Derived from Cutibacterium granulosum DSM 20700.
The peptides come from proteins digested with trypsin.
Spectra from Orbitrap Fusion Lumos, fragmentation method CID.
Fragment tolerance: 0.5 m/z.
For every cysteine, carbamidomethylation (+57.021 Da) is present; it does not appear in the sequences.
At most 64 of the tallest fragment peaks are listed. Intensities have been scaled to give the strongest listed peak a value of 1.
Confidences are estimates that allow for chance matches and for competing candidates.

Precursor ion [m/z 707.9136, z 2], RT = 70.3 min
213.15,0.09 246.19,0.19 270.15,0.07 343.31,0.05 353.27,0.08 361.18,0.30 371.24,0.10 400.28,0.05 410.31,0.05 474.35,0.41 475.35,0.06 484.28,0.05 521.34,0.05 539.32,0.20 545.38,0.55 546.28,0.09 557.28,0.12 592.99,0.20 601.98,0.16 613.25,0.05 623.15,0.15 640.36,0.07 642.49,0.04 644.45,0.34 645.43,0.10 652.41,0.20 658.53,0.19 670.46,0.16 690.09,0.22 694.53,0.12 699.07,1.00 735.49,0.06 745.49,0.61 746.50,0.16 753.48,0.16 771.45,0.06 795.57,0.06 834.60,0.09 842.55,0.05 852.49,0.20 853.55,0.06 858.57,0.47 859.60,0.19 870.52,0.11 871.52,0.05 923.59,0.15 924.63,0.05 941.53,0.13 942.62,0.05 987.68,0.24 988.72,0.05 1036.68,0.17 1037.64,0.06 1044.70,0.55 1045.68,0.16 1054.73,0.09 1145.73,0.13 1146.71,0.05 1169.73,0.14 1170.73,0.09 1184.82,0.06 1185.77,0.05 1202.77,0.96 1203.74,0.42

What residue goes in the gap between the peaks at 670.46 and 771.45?
The difference is 100.99, which corresponds to threonine (T), residue mass 101.05.

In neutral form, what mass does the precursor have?
With 1.00728 as the proton mass, (m/z − 1.00728) × 2 = 1413.813 Da.

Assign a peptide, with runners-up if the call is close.
VLGTGELTVALDVK, confident, 99%

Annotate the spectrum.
[(699.07, "p-H2O(2+)"), (1202.77, "y12"), (745.49, "y7"), (1044.70, "y10"), (545.38, "y5"), (858.57, "y8"), (1203.74, "y12 isotope"), (474.35, "y4"), (644.45, "y6"), (361.18, "y3"), (987.68, "y9"), (852.49, "b9-H2O"), (652.41, "b7-H2O"), (539.32, "b6-H2O"), (592.99, "y12-H2O(2+)"), (859.60, "y8 isotope"), (246.19, "y2"), (658.53, "y13(2+)"), (1036.68, "b11-H2O"), (601.98, "y12(2+)"), (753.48, "b8-H2O"), (670.46, "b7"), (1045.68, "y10 isotope"), (746.50, "y7 isotope"), (923.59, "b10-H2O"), (1169.73, "b12"), (941.53, "b10"), (1145.73, "y11"), (557.28, "b6"), (870.52, "b9"), (371.24, "b4"), (645.43, "y6 isotope"), (213.15, "b2"), (1054.73, "b11"), (546.28, "y5 isotope"), (1170.73, "b12 isotope"), (353.27, "b4-H2O"), (270.15, "b3"), (771.45, "b8"), (1184.82, "y12-H2O"), (475.35, "y4 isotope"), (410.31, "b5-H2O"), (988.72, "y9 isotope"), (924.63, "b10-H2O isotope"), (871.52, "b9 isotope"), (1146.71, "y11 isotope"), (942.62, "b10 isotope"), (400.28, "a5"), (842.55, "a9"), (642.49, "a7")]